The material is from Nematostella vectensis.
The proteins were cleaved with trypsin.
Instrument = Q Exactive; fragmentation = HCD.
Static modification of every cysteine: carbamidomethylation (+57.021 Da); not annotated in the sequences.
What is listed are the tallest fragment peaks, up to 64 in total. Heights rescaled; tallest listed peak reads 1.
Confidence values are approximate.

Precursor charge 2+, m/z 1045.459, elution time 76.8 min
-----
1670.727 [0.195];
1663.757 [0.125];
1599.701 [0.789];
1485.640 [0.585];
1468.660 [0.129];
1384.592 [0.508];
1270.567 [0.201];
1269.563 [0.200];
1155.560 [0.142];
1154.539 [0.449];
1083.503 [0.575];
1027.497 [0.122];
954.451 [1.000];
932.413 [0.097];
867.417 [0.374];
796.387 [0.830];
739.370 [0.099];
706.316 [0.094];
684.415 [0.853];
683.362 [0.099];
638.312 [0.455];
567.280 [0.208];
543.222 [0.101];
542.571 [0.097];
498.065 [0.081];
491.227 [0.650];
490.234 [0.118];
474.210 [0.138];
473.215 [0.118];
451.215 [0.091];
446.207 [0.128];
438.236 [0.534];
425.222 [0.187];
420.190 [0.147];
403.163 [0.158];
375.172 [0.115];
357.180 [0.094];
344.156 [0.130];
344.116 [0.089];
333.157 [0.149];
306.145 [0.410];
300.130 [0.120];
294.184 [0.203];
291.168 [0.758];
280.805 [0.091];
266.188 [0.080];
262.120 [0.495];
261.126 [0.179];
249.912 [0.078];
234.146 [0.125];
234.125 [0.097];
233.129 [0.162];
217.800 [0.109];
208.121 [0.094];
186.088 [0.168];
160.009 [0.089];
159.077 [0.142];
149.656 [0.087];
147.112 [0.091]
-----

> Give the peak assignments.
147.112: y1, 159.077: b2, 186.088: internal-NA, 234.125: internal-FN-CO, 234.146: y2, 262.120: internal-FN, 291.168: y3, 300.130: internal-NAN, 306.145: b3, 333.157: internal-AFN, 403.163: b4-NH3, 420.190: b4, 438.236: y4, 473.215: b5-H2O, 491.227: b5, 567.280: y5, 638.312: y6, 706.316: b7, 739.370: y7, 796.387: y8, 867.417: y9, 954.451: y10, 1083.503: y11, 1154.539: y12, 1269.563: y13, 1270.567: y13 isotope, 1384.592: y14, 1485.640: y15, 1670.727: y17

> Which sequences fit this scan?
  SAFNANTDDAESAGTAEFGSK, 99%